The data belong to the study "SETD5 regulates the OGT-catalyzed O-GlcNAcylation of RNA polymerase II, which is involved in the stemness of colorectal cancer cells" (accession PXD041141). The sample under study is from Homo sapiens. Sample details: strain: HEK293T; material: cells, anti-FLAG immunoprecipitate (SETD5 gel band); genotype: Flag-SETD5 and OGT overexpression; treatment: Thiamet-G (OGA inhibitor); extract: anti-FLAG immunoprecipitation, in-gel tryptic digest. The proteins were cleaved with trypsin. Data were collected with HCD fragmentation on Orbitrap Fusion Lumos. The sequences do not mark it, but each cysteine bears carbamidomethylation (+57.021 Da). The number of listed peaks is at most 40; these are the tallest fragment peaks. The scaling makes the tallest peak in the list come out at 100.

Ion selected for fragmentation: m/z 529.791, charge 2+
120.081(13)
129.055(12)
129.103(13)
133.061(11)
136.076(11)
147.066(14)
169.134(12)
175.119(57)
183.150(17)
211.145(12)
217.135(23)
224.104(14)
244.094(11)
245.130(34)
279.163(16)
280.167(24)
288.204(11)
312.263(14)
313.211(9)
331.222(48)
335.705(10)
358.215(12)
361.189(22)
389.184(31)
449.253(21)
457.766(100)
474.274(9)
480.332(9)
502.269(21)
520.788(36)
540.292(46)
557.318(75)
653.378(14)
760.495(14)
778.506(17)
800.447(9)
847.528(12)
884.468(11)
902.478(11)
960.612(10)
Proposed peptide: GSPFIPERR (almost certain)
Calculated monoisotopic mass: 1057.5669 Da
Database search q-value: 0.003
Source protein: Histone-lysine N-methyltransferase SETD5 (SETD5, Q9C0A6)
Species: Homo sapiens
Precursor neutral mass: 1057.567 Da
Cleavage: one end was not made by the enzyme
Residues whose order the peaks leave open: G1-S2, P3-F4, P6-E7
Fragment matches:
mz,ion
175.119,y1
331.222,y2
557.318,y4
279.163,y4 2+
335.705,y5 2+
457.766,y7 2+
389.184,b4
502.269,b5
884.468,b8
313.211,y2-H2O
540.292,y4-NH3
653.378,y5-NH3
800.447,y6-NH3
449.253,y7-NH3 2+
224.104,b3-H2O
361.189,a4
474.274,a5
520.788,parent-H2O 2+
183.150,internal IP-CO
211.145,internal IP
217.135,internal PF-CO
245.130,internal PF
358.215,internal PFI
120.081,F immonium